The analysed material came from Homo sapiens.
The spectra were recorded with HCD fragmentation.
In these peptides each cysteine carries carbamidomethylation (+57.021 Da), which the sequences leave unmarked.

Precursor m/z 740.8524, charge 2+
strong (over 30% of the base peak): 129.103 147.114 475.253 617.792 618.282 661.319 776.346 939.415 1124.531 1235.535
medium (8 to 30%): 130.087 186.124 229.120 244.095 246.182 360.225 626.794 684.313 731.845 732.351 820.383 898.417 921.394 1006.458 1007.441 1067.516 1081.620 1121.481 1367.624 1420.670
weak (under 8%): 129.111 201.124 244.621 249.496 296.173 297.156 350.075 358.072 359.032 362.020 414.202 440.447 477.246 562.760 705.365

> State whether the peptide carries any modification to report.
No.

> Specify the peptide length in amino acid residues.
A total of 13 residues.

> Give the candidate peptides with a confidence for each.
LDQGKYDADDNVK
P(correct): 0.99

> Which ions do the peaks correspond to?
129.103 (y_1-H2O) | 130.087 (y_1-NH3) | 147.114 (y_1) | 186.124 (int. GK) | 201.124 (a_2) | 229.120 (b_2) | 244.095 (int. DQ) | 246.182 (y_2) | 360.225 (y_3) | 414.202 (b_4) | 475.253 (y_4) | 477.246 (int. QGKY) | 562.760 (y_10++) | 617.792 (y_11-H2O++) | 618.282 (y_11-NH3++) | 626.794 (y_11++) | 661.319 (y_6) | 684.313 (y_12++) | 705.365 (b_6) | 731.845 (p-H2O++) | 732.351 (p-NH3++) | 776.346 (y_7) | 820.383 (b_7) | 921.394 (y_8-H2O) | 939.415 (y_8) | 1006.458 (b_9) | 1067.516 (y_9) | 1121.481 (b_10) | 1124.531 (y_10) | 1235.535 (b_11) | 1367.624 (y_12)